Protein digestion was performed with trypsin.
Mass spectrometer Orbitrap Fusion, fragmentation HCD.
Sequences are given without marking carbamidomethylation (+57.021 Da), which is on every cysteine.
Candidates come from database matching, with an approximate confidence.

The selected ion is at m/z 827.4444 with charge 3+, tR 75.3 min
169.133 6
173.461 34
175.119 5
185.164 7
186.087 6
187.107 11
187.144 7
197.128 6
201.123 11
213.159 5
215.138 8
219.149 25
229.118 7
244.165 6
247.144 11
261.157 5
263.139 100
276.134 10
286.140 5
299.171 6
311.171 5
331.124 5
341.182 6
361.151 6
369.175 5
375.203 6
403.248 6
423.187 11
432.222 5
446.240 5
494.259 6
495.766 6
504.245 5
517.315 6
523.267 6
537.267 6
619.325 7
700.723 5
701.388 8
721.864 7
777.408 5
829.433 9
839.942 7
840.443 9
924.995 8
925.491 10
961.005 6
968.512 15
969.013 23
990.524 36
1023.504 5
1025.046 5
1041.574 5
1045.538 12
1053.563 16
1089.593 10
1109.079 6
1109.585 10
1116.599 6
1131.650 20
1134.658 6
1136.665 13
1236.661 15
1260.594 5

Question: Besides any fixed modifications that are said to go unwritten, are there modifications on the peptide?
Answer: No, none.

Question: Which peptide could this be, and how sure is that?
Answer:
* VFQGLSGLTNNLFVPDKLEFNK - 99%

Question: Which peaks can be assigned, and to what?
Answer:
mz,ion
219.149,a2
247.144,b2
261.157,y2
299.171,int. QGL
341.182,int. PDK
375.203,b3
432.222,b4
446.240,int. FQGL
495.766,y8++
504.245,int. LEFN
537.267,y4
839.942,y14++
840.443,y14++ isotope
924.995,y16++
925.491,y16++ isotope
968.512,y17++
969.013,y17++ isotope
990.524,y8
1025.046,y18++
1053.563,y19++
1089.593,y9
1109.079,y20-NH3++
1109.585,y20-NH3++ isotope
1236.661,y10

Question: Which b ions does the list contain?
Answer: b2, b3 and b4.

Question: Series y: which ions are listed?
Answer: y2, y4, y8, y9, y10, y14, y16, y17, y18 and y19.

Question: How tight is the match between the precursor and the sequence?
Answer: Theoretical m/z 827.4443; mass error +0.1 ppm.